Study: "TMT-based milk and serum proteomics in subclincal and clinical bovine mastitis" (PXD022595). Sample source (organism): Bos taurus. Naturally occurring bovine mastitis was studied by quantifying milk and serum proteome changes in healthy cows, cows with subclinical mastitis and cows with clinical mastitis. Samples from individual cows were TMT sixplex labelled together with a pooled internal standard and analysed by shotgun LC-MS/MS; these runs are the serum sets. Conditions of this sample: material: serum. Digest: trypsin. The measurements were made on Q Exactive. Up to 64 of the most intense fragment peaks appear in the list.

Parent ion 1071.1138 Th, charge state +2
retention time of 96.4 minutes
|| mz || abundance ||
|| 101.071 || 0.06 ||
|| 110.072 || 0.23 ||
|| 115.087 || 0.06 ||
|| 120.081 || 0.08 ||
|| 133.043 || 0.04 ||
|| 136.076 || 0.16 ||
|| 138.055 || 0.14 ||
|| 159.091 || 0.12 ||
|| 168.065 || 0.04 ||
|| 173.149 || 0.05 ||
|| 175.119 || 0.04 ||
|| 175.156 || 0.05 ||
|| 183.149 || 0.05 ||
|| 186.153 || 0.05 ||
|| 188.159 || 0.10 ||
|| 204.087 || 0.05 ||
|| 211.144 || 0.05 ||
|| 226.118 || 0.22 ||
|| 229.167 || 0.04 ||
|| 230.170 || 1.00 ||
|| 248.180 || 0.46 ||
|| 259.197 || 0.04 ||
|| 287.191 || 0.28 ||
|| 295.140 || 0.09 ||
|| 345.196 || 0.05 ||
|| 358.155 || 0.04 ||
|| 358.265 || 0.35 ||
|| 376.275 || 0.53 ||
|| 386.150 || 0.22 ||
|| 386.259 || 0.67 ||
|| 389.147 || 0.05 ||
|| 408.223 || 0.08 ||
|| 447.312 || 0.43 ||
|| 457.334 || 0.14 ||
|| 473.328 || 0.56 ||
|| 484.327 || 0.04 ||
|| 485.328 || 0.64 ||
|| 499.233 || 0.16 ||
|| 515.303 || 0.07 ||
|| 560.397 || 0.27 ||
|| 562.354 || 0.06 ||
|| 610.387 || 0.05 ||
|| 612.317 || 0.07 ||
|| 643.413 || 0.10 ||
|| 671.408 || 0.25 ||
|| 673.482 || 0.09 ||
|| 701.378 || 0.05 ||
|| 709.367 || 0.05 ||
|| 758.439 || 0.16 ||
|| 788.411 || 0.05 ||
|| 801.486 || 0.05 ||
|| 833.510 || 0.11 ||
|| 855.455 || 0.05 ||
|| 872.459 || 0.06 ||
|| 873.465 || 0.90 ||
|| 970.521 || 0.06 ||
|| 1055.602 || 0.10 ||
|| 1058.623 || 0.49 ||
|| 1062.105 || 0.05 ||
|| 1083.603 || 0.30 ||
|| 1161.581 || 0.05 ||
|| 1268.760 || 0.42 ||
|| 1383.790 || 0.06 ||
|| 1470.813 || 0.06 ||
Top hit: [+229.1629]-GVVWSDPLPQC[+57.0215]IIAK[+229.1629]
Posterior probability: 99%
Modifications: a TMT 6/10/11-plex tag on the N-terminus, carbamidomethylation on C11 and a TMT 6/10/11-plex tag on K15; Formula: C93[13C]8H163N21[15N]2O25S; Monoisotopic mass: 2140.2120 Da; Error: +0.5 ppm; Bonds covered: 13 of 14; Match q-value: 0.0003; Protein match: C4b-binding protein alpha chain (C4BPA, Q28065); Protein's organism: Bos taurus; Precursor neutral mass: 2140.213 Da; Order taken from the database: P9-Q10
Explained peaks: 230.17 whole tag, 873.47 b6, 386.26 b2, 485.33 b3, 376.28 y1, 1058.62 y7, 447.31 y2, 1268.76 y9, 358.27 a2, 1083.60 b8, 287.19 b1, 560.40 y3, 671.41 b4, 386.15 internal-PQC[+57.0215], 226.12 internal-PQ, 499.23 internal-LPQC[+57.0215], 758.44 b5, 457.33 a3, 159.09 Imm-W, 833.51 y5, 643.41 a4, 1055.60 a8, 673.48 y4, 612.32 internal-PQC[+57.0215]II, 970.52 b7, 101.07 Imm-Q, 1383.79 y10, 1470.81 y11, 1062.11 p-H2O++, 389.15 internal-WSD, 855.46 b6-H2O, 211.14 internal-PL, 183.15 internal-PL-CO, 709.37 internal-PLPQC[+57.0215]I, 259.20 a1, 133.04 Imm-C(cam)